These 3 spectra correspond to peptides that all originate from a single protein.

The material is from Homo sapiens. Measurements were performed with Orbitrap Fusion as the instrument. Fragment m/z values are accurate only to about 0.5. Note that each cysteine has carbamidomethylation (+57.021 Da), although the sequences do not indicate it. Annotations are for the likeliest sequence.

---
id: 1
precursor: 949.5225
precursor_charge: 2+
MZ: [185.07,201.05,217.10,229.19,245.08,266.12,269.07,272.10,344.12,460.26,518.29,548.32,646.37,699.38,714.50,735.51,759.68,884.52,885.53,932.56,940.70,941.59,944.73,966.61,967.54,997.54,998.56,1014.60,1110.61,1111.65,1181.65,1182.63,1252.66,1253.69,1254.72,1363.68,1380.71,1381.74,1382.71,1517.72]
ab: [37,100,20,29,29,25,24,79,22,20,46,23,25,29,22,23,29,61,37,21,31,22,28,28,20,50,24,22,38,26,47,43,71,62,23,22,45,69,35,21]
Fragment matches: 272.10 y2 | 1252.66 y12 | 1253.69 y12 iso1 | 884.52 y8 | 997.54 y9 | 1181.65 y11 | 518.29 b4 | 1380.71 y13 | 1182.63 y11 iso1 | 1110.61 y10 | 185.07 y1 | 885.53 y8 iso1 | 940.70 prec-H2O^2+ | 759.68 y14^2+ | 699.38 y6 or b6-H2O | 1111.65 y10 iso1 | 646.37 b5 | 998.56 y9 iso1 | 1363.68 y13-NH3 | 1014.60 b9 | 1517.72 y14
Possible identities:
1) K(+8.01)LMHQAALLGQALQDSR(+10.01) (99%)

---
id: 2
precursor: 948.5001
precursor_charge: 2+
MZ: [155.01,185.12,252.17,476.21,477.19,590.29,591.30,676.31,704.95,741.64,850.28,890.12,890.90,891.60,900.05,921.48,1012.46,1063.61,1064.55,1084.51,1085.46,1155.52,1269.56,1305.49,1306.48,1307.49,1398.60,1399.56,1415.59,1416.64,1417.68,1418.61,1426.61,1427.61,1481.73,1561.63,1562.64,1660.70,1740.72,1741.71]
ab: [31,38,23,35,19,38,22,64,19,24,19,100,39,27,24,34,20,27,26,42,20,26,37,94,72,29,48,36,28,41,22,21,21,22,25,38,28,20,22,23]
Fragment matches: 1398.60 y12 | 1084.51 y9 | 185.12 y1 | 1561.63 y13 | 1269.56 y11 | 1399.56 y12 iso1 | 476.21 y4 | 921.48 y8 | 1562.64 y13 iso1 | 1155.52 y10 | 1085.46 y9 iso1 | 1660.70 y14
Possible identities:
1) K(+8.01)VVYENAYGQFIGPHR(+10.01) (99%)

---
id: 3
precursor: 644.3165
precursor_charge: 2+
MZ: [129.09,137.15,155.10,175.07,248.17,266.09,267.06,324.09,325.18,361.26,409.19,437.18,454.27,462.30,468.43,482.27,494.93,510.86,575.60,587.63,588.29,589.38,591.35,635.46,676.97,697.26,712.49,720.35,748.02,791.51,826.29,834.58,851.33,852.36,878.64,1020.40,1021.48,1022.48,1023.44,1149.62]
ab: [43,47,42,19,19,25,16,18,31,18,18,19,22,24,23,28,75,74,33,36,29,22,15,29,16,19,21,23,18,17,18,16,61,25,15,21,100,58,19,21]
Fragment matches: 494.93 y8^2+ | 510.86 b9^2+ | 851.33 y7 | 137.15 y1-H2O | 155.10 y1 | 587.63 y10^2+ | 325.18 y3 | 635.46 prec-H2O^2+ | 482.27 b8^2+ | 852.36 y7 iso1 | 462.30 y4 | 720.35 y6 | 1020.40 b9 | 697.26 b6 | 437.18 b4 | 826.29 b7 | 409.19 a4 | 591.35 y5
Possible identities:
1) IGEHMEEHGIK(+8.01) (99%)

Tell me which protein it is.
Thioredoxin reductase 1, cytoplasmic (TXNRD1, Q16881).

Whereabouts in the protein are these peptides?
KLMHQAALLGQALQDSR (218-234), KVVYENAYGQFIGPHR (274-289), IGEHMEEHGIK (386-396).

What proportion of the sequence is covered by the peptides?
Residue count: 44 covered of 649 total (7%).